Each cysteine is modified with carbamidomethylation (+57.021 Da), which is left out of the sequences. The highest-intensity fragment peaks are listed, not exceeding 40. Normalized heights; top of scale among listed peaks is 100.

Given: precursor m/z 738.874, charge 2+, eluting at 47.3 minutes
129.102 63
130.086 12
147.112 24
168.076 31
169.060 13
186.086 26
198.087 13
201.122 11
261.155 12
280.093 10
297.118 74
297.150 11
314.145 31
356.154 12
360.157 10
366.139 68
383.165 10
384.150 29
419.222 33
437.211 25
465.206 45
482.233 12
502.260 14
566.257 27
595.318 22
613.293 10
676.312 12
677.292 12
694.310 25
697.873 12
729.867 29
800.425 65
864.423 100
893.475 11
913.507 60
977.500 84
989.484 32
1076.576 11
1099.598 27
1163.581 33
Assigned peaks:
| m/z | ion |
|---|---|
| 147.112 | y1 |
| 261.155 | y2 |
| 419.222 | y4 |
| 566.257 | y5 |
| 694.310 | y6 |
| 864.423 | y8 |
| 977.500 | y9 |
| 1076.576 | y10 |
| 186.086 | b2 |
| 314.145 | b3 |
| 129.102 | y1-H2O |
| 130.086 | y1-NH3 |
| 502.260 | y5-CH4SO |
| 676.312 | y6-H2O |
| 677.292 | y6-NH3 |
| 800.425 | y8-CH4SO |
| 913.507 | y9-CH4SO |
| 1099.598 | y11-CH4SO |
| 168.076 | b2-H2O |
| 169.060 | b2-NH3 |
| 297.118 | b3-NH3 |
| 383.165 | b4-H2O |
| 384.150 | b4-NH3 |
| 482.233 | b5-H2O |
| 595.318 | b6-H2O |
| 893.475 | b9-H2O |
| 729.867 | precursor-H2O²⁺ |
Putative IDs: {"QGQSVIGLQM[+15.9949]GTNK": "90%"}
Chemical formula: C60H105N19O22S
Intensity explained: 75%
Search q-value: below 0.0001
Protein match: Transgelin (MEDL_38636, A0A8S3T4M4)
Organism: Mytilus edulis

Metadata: The sample analysed here came from Mytilus edulis. Sample conditions: material: digestive gland mitochondria; extract: phosphoprotein enrichment; treatment: normoxic control. The proteins were cleaved with trypsin. The instrument in this experiment was Q Exactive.